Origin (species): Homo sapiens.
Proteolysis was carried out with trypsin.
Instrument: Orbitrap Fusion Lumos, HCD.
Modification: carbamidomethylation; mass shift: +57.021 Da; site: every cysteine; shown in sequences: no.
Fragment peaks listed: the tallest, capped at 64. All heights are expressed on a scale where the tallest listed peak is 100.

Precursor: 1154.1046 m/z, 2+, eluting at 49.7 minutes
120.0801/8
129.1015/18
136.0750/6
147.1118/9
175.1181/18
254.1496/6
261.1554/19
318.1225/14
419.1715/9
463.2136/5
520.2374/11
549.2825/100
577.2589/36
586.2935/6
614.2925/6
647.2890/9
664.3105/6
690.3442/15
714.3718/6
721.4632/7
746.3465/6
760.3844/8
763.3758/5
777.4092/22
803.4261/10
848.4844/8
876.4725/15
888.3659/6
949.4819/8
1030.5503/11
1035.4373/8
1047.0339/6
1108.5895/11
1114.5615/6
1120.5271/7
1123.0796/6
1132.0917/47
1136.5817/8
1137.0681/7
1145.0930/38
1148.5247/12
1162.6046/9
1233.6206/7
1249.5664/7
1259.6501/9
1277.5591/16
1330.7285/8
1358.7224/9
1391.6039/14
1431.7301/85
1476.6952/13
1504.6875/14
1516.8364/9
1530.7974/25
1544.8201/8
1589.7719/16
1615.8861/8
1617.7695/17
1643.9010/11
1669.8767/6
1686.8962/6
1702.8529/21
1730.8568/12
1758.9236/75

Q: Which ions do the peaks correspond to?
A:
- 175.12: y1
- 549.28: y4
- 664.31: y5
- 763.38: y6
- 949.48: y8
- 1162.60: y10
- 1233.62: y11
- 1431.73: y13
- 1530.80: y14
- 1686.90: y15
- 1047.03: y19(2+)
- 777.41: b7
- 876.47: b8
- 1259.65: b12
- 1358.72: b13
- 1544.82: b15
- 1643.90: b16
- 1758.92: b17
- 318.12: y2-NH3
- 419.17: y3-NH3
- 647.29: y5-NH3
- 746.35: y6-NH3
- 1030.55: y9-H2O
- 1669.88: y15-NH3
- 254.15: b3-H2O
- 760.38: b7-NH3
- 714.37: b14-H2O(2+)
- 848.48: a8
- 1330.73: a13
- 1516.84: a15
- 1145.09: precursor-H2O(2+)
- 120.08: Imm-F

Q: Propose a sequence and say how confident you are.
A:
* LTGMAFRVPTANVSVVDLTCR, probability 99%

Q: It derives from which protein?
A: Glyceraldehyde-3-phosphate dehydrogenase (GAPDH, P04406), residues 228 to 248.